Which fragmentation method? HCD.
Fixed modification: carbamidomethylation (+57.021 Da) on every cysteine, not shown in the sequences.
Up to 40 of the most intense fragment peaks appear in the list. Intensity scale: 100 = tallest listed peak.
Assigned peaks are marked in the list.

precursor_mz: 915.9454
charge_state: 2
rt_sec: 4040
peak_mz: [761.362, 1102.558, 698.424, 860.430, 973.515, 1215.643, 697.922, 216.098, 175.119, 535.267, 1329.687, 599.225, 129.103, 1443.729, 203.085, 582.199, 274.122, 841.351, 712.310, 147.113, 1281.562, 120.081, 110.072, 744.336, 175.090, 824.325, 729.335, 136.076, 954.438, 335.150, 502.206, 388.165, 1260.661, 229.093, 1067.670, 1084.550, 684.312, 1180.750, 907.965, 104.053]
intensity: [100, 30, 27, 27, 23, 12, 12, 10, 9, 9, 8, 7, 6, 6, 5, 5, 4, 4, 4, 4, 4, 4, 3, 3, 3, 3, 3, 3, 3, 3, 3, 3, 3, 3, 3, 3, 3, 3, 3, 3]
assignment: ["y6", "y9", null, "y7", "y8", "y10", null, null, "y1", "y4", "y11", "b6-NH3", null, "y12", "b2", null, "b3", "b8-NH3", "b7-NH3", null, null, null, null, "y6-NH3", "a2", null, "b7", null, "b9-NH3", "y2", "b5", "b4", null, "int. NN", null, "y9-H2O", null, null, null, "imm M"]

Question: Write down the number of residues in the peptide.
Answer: 16 residues long.

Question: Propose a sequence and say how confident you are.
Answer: MAANNNLELVPESLCR (prob. 99%)